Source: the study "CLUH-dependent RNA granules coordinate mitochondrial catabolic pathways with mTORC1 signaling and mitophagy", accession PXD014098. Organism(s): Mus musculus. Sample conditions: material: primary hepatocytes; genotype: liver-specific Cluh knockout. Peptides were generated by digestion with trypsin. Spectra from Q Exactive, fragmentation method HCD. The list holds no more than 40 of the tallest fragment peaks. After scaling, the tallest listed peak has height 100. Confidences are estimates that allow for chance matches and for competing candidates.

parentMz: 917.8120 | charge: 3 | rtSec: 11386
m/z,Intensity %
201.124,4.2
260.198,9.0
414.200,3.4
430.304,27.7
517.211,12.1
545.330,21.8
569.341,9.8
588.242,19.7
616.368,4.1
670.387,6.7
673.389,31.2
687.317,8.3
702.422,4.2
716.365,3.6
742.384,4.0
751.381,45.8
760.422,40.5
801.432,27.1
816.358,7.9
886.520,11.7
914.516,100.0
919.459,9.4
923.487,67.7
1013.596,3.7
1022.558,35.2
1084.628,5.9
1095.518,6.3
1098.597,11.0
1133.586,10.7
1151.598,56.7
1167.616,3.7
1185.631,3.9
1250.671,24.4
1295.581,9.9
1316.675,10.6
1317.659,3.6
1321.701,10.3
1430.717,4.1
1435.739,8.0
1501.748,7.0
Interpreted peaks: y2 (260.198), int. NAVE (414.200), y4 (430.304), int. PSSMN (517.211), y5 (545.330), b5 (569.341), int. PSSMNA (588.242), y6 (616.368), b6 (670.387), y7 (673.389), b14 2+ (751.381), y8 (760.422), b7 (801.432), a8 (886.520), b8 (914.516), y18 2+ (919.459), y9 (923.487), y10 (1022.558), b10 (1098.597), y11-H2O (1133.586), y11 (1151.598), b11-H2O (1167.616), b11 (1185.631), y12 (1250.671), b12 (1316.675), y13 (1321.701), b13 (1430.717), y14 (1435.739), b14 (1501.748)
Leading candidate: ADRIITMLPSSMNAVEVYSGAN(deam)GILK
Probability: 0.99
PTMs: deamidation on N22
Chemical formula: C119H199N31O39S2
Species: Mus musculus
Residues whose order the peaks leave open: A1-I5, P9-S10, G23-I24, L25-K26